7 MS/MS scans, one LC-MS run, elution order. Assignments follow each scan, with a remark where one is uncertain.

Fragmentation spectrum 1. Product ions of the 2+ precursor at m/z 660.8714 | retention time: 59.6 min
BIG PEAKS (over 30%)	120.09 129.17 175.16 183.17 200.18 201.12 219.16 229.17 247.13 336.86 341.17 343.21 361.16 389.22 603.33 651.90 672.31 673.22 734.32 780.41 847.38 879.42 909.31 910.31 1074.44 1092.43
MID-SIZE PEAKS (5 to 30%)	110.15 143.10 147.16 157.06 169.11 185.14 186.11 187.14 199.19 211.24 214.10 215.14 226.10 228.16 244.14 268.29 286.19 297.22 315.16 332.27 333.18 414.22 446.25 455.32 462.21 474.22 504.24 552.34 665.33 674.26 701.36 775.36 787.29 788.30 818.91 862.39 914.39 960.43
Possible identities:
#1 FVNILMVDGK(+57.02)K, probability 0.75
#2 anything else, probability 0.25
Fragment annotation:
129.17  y1-H2O
147.16  y1
219.16  a2
229.17  b2-H2O
247.13  b2
315.16  y2-NH3
332.27  y2
333.18  a3
343.21  b3-H2O
361.16  b3
389.22  y3
446.25  a4
474.22  b4
504.24  y4
603.33  y5
651.90  precursor-H2O^2+
701.36  b6-NH3
734.32  y6
847.38  y7
914.39  b8-H2O
960.43  y8
1074.44  y9

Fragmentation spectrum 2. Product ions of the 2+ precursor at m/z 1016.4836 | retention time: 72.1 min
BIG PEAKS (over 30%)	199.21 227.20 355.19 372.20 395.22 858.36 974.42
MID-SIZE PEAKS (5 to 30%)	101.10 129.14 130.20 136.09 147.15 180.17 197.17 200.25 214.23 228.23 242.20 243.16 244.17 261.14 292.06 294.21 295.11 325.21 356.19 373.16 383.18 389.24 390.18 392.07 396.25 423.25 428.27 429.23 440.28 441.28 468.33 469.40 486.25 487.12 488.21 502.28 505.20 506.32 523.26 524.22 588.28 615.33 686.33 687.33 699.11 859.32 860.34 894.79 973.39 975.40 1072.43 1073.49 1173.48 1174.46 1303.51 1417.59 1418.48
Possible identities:
#1 LIQLM(+15.99)N(+0.98)ETVDGDYQTFK, probability 0.45
#2 LIQLM(+15.99)NETVDGDYQ(+0.98)TFK, probability 0.40
#3 anything else, probability 0.15
Fragment annotation for the first candidate:
129.14  y1-H2O
136.09  imm(Y)
147.15  y1
199.21  a2
227.20  b2
294.21  y2
355.19  b3
356.19  b3 isotope
395.22  y3
396.25  y3 isotope
440.28  a4
468.33  b4
487.12  y8^2+
505.20  y4-H2O
506.32  y4-NH3
523.26  y4
615.33  b5
686.33  y5
858.36  y7
973.39  y8
1072.43  y9
1173.48  y10
1174.46  b10
1417.59  y12

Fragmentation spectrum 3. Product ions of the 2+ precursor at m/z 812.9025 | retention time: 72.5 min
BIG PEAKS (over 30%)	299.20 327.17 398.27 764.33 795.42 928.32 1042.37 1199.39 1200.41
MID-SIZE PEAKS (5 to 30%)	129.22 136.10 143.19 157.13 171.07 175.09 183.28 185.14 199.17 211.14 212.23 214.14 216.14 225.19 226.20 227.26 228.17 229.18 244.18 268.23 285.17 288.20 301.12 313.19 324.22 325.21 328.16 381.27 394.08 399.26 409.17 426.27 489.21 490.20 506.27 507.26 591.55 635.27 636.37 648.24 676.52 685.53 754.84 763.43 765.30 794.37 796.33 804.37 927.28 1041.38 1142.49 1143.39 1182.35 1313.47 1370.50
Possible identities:
#1 VGVGLGTNYEEW(+31.99)LR, probability 0.90
Mass error: +0.7 ppm
Fragment annotation:
129.22  a2
136.10  imm(Y)
157.13  b2 or y1-H2O
175.09  y1
285.17  a4
288.20  y2
313.19  b4
398.27  a5
426.27  b5
489.21  y3-NH3
506.27  y3
635.27  y4
685.53  y11^2+
763.43  y13^2+
764.33  y5
927.28  y6
1041.38  y7
1142.49  y8
1199.39  y9

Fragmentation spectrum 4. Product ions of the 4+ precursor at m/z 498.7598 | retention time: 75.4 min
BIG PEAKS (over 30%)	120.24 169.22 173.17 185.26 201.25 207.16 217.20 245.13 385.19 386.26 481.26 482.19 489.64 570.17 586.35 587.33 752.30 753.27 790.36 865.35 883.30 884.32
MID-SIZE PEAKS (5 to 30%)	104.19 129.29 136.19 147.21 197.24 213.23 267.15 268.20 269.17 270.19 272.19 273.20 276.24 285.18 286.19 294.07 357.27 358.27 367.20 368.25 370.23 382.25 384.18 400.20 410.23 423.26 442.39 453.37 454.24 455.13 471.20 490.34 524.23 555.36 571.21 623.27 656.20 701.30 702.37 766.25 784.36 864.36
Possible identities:
#1 DPGDNALTVIMYDPTIKK with an M+1 precursor, probability 0.99
Fragment annotation:
104.19  imm(M)
136.19  imm(Y)
147.21  y1
213.23  b2
245.13  y4^2+
270.19  b3
370.23  y3-H2O or y9^3+
385.19  b4
442.39  b9^2+
471.20  y4-H2O or a5
570.17  b6
586.35  y5
701.30  y6
752.30  b14^2+
766.25  b8-H2O
784.36  b8
864.36  y7
883.30  b9
884.32  b9 isotope

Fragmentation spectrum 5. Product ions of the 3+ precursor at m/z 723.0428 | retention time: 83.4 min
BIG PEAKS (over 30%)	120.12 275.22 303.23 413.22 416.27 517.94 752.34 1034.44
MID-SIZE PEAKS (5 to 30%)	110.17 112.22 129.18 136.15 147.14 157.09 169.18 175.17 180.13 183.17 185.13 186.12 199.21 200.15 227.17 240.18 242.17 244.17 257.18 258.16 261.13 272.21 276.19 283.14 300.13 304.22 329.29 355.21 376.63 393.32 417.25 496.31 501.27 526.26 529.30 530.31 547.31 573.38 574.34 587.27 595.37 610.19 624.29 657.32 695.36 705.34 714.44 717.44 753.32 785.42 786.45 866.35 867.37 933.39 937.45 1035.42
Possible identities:
#1 (+26.02)-YLLLQQFSNPANPEIHEK, probability 0.90
Mass error: -2.0 ppm
Fragment annotation:
110.17  imm(H)
120.12  imm(F)
136.15  imm(Y)
147.14  y1
258.16  y2-H2O
275.22  a2
303.23  b2
376.63  y6^2+
413.22  y3
416.27  b3
417.25  b3 isotope
517.94  y9^2+
526.26  y4
529.30  b4
657.32  b5
752.34  y6
753.32  y6 isotope
785.42  b6
786.45  b6 isotope
866.35  y7
867.37  y7 isotope
937.45  y8
1034.44  y9
1035.42  y9 isotope

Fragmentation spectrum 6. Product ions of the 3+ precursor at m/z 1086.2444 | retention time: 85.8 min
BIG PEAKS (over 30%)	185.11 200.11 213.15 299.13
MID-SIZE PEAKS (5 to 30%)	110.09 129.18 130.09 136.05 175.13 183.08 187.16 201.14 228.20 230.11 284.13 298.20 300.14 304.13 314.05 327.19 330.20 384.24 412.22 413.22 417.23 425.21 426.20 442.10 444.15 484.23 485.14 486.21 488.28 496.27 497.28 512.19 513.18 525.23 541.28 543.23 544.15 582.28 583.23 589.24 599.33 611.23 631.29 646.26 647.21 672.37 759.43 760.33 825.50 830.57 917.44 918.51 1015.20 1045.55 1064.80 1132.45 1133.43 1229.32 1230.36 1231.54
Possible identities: unknown

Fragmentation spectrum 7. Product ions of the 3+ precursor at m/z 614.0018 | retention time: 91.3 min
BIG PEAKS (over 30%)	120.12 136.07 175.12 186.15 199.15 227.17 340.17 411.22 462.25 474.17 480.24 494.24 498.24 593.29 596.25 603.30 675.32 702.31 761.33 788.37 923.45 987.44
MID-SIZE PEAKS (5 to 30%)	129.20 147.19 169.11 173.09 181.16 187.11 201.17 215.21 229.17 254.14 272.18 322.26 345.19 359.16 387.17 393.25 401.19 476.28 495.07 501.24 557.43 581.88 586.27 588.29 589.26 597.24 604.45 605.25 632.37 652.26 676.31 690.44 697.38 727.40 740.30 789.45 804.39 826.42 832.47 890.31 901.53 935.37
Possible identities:
#1 (+26.02)-EALASLELPEGM(+15.99)GLIVR, probability 0.90
Mass error: +1.3 ppm
Fragment annotation:
175.12  y1
199.15  a2
227.17  b2
322.26  b3-H2O
340.17  b3
387.17  y3
393.25  b4-H2O
411.22  b4
480.24  b5-H2O
494.24  y9^2+
498.24  b5
557.43  y5
593.29  b6-H2O
727.40  b14^2+
740.30  b7
761.33  y7
987.44  y9

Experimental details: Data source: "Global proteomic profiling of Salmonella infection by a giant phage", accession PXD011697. This one is from Salmonella phage SPN3US. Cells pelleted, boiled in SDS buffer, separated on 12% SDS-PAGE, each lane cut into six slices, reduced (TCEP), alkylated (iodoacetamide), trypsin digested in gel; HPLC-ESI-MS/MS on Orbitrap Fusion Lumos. Sample details: material: cells; medium: M9CA medium with glucose. The peptides come from proteins digested with trypsin. Instrument used: Orbitrap Fusion Lumos. Fragment masses are of low resolution, good to about 0.5 m/z.